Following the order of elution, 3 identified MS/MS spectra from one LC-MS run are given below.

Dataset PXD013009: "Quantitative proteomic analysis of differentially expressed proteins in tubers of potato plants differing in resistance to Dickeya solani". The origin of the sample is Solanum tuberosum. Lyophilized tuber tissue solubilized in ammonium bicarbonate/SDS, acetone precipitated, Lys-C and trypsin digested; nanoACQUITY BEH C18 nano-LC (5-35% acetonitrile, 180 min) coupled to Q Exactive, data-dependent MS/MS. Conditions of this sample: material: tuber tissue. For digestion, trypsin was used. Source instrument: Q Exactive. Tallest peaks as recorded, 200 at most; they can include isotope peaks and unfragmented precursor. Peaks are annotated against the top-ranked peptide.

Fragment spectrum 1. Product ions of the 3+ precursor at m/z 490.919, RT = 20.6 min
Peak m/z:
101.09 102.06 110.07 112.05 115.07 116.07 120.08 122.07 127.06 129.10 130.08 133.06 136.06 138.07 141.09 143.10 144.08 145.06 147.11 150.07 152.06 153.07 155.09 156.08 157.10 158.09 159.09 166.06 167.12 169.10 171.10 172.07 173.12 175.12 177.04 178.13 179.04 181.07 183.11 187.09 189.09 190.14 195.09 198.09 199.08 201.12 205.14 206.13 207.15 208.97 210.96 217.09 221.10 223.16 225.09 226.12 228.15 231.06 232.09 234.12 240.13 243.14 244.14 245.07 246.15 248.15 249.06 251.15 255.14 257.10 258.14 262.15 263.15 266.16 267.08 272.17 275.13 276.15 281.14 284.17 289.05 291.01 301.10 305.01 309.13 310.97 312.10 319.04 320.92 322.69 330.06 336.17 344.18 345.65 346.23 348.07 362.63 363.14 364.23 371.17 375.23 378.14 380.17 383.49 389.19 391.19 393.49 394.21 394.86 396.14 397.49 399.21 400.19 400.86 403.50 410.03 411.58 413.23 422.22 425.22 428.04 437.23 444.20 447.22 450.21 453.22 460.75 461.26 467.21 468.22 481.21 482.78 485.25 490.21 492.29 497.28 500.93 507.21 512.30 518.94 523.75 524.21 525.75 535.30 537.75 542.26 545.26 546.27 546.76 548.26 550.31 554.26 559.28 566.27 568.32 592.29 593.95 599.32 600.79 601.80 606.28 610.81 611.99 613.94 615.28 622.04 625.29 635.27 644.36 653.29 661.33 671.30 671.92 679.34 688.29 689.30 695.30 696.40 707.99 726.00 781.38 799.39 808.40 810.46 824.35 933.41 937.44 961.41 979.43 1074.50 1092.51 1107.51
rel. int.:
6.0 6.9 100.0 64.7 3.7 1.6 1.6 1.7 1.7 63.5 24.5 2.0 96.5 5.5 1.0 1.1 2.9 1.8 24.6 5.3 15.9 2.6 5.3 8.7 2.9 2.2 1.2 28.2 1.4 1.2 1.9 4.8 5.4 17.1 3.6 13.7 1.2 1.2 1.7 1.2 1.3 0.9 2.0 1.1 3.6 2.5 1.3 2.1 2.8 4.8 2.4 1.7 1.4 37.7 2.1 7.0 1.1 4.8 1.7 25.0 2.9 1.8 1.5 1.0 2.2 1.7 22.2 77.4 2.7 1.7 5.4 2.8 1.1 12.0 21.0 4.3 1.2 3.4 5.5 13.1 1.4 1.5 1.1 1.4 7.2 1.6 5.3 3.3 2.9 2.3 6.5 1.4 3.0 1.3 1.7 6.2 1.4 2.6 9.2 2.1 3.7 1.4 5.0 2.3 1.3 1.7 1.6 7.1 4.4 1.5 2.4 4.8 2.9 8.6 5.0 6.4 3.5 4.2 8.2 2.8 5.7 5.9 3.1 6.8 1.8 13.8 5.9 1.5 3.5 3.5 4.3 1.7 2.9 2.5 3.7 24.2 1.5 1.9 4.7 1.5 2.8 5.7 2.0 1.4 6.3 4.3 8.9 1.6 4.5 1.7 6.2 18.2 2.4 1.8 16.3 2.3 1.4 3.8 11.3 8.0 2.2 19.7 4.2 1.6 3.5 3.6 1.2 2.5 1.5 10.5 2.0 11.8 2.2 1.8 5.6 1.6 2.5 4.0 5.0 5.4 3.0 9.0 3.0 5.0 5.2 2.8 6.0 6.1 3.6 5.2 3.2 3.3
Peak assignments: 102.06 = immonium E | 110.07 = immonium H | 129.10 = y1-H2O | 172.07 = internal GGG | 223.16 = a2 | 251.15 = b2 | 266.16 = y2-H2O | 284.17 = y2 | 309.13 = internal GGGH | 346.23 = b3-H2O | 364.23 = b3 | 391.19 = y6-H2O(2+) | 400.19 = y6(2+) | 453.22 = y12(3+) | 485.25 = parent-NH3(3+) | 525.75 = y9(2+) | 535.30 = b6 | 542.26 = y4 | 545.26 = y10-H2O(2+) | 554.26 = y10(2+) | 610.81 = y11(2+) | 653.29 = y5-H2O | 671.30 = y5 | 679.34 = y12(2+) | 781.38 = y6-H2O | 799.39 = y6 | 1107.51 = y10
Top candidate: LHIGGGHKEEEHK (99%)
Explained intensity: 34%
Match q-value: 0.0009
Measured neutral mass: 1469.735 Da

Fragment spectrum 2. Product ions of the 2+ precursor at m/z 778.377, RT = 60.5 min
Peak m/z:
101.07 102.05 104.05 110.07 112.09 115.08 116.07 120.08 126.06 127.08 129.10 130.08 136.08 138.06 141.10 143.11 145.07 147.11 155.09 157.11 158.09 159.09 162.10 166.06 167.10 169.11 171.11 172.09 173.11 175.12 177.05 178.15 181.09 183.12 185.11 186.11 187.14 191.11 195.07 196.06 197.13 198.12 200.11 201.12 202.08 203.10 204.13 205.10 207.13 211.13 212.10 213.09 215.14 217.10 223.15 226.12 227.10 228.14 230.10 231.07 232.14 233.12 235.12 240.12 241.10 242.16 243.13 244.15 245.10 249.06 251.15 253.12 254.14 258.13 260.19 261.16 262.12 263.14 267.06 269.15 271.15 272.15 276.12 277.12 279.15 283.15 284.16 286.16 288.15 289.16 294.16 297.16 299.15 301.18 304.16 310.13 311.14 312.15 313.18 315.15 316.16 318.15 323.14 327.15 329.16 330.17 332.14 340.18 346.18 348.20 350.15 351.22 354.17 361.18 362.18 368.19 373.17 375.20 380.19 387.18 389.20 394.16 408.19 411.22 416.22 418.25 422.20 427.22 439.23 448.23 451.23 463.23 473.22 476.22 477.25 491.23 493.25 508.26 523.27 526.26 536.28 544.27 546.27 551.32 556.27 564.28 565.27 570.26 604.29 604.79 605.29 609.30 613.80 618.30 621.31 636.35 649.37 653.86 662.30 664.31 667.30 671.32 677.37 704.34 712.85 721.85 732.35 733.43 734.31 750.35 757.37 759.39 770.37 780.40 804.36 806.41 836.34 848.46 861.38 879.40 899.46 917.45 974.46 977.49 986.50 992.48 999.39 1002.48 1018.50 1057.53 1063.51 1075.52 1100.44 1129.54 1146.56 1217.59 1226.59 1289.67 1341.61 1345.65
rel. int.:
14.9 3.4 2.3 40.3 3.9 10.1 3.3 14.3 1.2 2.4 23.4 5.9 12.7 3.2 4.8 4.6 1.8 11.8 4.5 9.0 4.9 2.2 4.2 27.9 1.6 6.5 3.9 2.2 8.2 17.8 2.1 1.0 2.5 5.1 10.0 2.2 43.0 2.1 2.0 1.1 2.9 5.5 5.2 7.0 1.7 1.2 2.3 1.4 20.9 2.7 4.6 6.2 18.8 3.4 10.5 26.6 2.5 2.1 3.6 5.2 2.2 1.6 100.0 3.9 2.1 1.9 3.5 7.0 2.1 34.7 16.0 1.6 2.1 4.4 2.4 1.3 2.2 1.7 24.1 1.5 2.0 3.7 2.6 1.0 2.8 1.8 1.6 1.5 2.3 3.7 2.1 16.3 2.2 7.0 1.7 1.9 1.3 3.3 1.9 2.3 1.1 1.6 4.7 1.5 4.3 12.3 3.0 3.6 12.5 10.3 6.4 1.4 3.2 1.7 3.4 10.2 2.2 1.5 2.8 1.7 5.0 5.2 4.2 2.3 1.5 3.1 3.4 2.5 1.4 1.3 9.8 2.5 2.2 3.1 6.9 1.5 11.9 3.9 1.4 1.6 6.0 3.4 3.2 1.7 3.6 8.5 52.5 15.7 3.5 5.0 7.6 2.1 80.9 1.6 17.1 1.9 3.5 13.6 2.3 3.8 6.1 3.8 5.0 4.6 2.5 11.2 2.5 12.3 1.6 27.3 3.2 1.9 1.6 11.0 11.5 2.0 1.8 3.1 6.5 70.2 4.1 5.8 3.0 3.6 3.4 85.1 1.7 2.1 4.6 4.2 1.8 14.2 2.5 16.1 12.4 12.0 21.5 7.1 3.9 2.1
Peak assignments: 102.05 = immonium E | 110.07 = immonium H | 112.09 = immonium R-NH3 | 120.08 = immonium F | 158.09 = y1-NH3 | 175.12 = y1 | 187.14 = a2 | 197.13 = b2-H2O | 205.10 = internal FG | 207.13 = internal PH-CO | 215.14 = b2 | 235.12 = internal PH | 262.12 = internal FGG | 271.15 = y3-H2O | 289.16 = y3 | 312.15 = b3-H2O | 330.17 = b3 | 346.18 = y4 | 348.20 = internal PHL | 350.15 = internal DPH | 362.18 = internal HLE-H2O | 380.19 = internal HLE | 427.22 = b4 | 463.23 = internal LDPH | 476.22 = y5-NH3 | 477.25 = internal PHLE | 493.25 = y5 | 536.28 = a5 | 546.27 = b5-H2O | 556.27 = y10-H2O(2+) | 564.28 = b5 | 565.27 = y10(2+) | 604.29 = y6-NH3 | 604.79 = y11-H2O(2+) | 605.29 = y11-NH3(2+) | 613.80 = y11(2+) | 621.31 = y6 | 649.37 = a6 | 662.30 = y12-H2O(2+) | 671.32 = y12(2+) | 677.37 = b6 | 732.35 = y7-H2O | 750.35 = y7 | 861.38 = y8-H2O | 879.40 = y8 | 992.48 = y9 | 1063.51 = b9 | 1129.54 = y10 | 1226.59 = y11 | 1341.61 = y12
Top candidate: TLDPHLEEQFGGGR (99%)
Explained intensity: 51%
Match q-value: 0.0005
Measured neutral mass: 1554.739 Da

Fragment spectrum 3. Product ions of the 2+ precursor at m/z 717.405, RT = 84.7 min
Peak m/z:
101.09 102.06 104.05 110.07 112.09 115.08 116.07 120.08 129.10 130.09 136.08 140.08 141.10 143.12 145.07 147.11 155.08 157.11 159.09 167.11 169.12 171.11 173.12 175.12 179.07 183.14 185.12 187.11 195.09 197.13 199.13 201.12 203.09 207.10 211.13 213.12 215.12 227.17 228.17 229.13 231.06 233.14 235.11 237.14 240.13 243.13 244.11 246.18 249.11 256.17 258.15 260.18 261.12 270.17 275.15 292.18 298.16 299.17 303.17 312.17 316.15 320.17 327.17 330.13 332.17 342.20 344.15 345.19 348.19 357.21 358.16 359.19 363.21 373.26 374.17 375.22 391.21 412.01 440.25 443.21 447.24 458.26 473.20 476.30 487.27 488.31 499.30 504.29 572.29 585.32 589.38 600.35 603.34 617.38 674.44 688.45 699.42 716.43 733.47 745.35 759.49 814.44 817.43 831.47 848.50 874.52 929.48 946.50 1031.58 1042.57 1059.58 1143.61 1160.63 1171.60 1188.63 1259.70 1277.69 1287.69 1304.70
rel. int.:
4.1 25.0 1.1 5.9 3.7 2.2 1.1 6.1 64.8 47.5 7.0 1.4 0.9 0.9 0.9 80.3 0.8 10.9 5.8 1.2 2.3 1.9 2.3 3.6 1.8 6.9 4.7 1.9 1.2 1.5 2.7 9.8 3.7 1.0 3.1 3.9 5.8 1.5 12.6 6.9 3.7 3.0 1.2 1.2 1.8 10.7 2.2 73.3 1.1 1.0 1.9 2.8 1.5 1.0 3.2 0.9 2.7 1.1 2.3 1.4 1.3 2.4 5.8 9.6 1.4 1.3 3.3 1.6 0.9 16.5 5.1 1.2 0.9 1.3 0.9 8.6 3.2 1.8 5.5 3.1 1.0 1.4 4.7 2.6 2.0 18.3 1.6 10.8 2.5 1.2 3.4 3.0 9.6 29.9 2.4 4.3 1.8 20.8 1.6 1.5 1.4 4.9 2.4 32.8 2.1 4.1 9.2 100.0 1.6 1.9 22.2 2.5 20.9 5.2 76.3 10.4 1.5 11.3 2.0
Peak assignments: 102.06 = immonium E | 112.09 = immonium R-NH3 | 129.10 = y1-H2O | 130.09 = y1-NH3 | 136.08 = immonium Y | 147.11 = y1 | 231.06 = internal DD | 235.11 = internal YA | 243.13 = internal LE | 246.18 = y2 | 292.18 = a2 | 320.17 = b2 | 330.13 = internal VDD | 348.19 = internal YAL | 357.21 = y3-H2O | 358.16 = internal DLE | 363.21 = a3 | 375.22 = y3 | 391.21 = b3 | 443.21 = internal LVDD | 476.30 = a4 | 487.27 = b4-NH3 | 488.31 = y4 | 504.29 = b4 | 585.32 = y5-H2O | 589.38 = a5 | 600.35 = b5-NH3 | 603.34 = y5 | 617.38 = b5 | 699.42 = b6-NH3 | 814.44 = b7-NH3 | 817.43 = y7 | 831.47 = b7 | 929.48 = b8-NH3 | 946.50 = b8 | 1031.58 = a9 | 1042.57 = b9-NH3 | 1059.58 = b9 | 1160.63 = a10 | 1171.60 = b10-NH3 | 1188.63 = b10 | 1259.70 = y11-H2O | 1277.69 = y11 | 1287.69 = b11
Top candidate: RYALLVDDLEVK (99%)
Explained intensity: 77%
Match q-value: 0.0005
Measured neutral mass: 1432.795 Da